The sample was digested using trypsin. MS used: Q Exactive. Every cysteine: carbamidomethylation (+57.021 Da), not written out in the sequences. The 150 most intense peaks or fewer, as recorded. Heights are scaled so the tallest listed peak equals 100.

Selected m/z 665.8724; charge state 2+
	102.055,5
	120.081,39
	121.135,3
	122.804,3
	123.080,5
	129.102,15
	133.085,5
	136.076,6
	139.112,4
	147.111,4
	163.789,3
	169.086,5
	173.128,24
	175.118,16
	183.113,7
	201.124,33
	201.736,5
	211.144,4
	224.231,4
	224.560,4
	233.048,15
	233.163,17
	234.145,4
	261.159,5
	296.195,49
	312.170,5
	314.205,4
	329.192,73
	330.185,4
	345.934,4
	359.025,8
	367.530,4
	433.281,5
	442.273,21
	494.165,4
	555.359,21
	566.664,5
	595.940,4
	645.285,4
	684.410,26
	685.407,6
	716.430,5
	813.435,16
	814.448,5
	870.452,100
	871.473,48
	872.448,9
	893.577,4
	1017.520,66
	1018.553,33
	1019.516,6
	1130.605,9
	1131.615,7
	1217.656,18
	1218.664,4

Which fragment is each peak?
175.118 y1, 329.192 y3, 442.273 y4, 555.359 y5, 684.410 y6, 813.435 y7, 870.452 y8, 1017.520 y9, 1130.605 y10, 1217.656 y11, 201.124 b2, 314.205 b3, 312.170 y3-17, 183.113 b2-18, 296.195 b3-18, 871.473 b8-18, 173.128 a2, 211.144 int. LP, 233.163 int. LF-28, 261.159 int. LF, 102.055 imm. E, 120.081 imm. F, 685.407 y6 iso1, 1131.615 y10 iso1, 1218.664 y11 iso1

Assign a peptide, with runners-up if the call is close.
1. ISLFGEELLPGR (confidence 99%)

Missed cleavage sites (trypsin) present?
No, none.

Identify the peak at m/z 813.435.
The peak at m/z 813.435 is y7: the last 7 residues (EELLPGR), charge 1+.

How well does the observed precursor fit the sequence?
Error +0.7 ppm vs. calculated m/z 665.8719.

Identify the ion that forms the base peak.
At m/z 870.452 the ion is y8, which denotes the last 8 residues (GEELLPGR), charge 1+.